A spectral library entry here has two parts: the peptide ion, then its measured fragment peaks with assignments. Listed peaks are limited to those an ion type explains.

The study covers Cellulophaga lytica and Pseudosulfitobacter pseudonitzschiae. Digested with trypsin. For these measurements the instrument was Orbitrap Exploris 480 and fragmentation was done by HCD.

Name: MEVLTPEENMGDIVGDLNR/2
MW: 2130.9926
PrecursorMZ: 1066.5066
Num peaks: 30
213.160 6 int VL
215.139 6 int LT
227.102 5 int PE
233.095 10 a2
261.090 51 b2
289.161 4 y2
296.197 5 int VLT-H2O
314.208 9 int VLT
356.143 4 int PEE
360.159 59 b3
402.245 15 y3
445.248 7 a4
470.185 4 int PEEN
473.243 13 b4
546.299 5 a5
556.281 8 b5-H2O
574.293 38 b5
673.363 14 y6
771.353 4 y14-NH3 2+
779.863 34 y14 2+
786.446 15 y7
830.385 10 y15 2+
958.496 21 y9
1089.540 9 y10
1203.580 11 y11
1332.620 9 y12
1461.667 5 y13
1558.717 100 b14
1659.772 15 y15
1772.842 4 y16
ID confidence: high, 99%

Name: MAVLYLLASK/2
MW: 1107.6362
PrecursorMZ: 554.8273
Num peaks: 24
104.053 41 Imm-M
129.102 8 y1-H2O
136.076 5 Imm-Y
143.118 4 int AV-CO
147.112 6 y1
171.112 4 int AV
175.090 77 a2
185.165 16 int VL-CO
203.085 100 b2
213.160 10 int VL
234.145 17 y2
249.160 5 int LY-CO
277.155 13 int LY
302.153 43 b3
305.182 23 y3
376.223 9 int VLY
390.239 16 int LYL
418.267 26 y4
489.307 7 y9 2+
531.351 25 y5
694.413 81 y6
807.498 81 y7
906.567 52 y8
977.603 32 y9
ID confidence: high, 99%

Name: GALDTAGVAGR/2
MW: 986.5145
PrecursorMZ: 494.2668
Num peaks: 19
101.071 11 a2
129.066 12 b2
175.119 22 y1
229.119 14 int LD
232.141 7 y2
242.151 15 b3
303.178 19 y3
330.167 8 int LDT
357.178 8 b4
364.689 8 y8-H2O 2+
402.248 8 y4
421.232 10 y9-H2O 2+
459.269 77 y5
530.307 68 y6
631.353 76 y7
728.374 25 y8-H2O
746.380 100 y8
841.462 8 y9-H2O
859.458 15 y9
ID confidence: high, 99%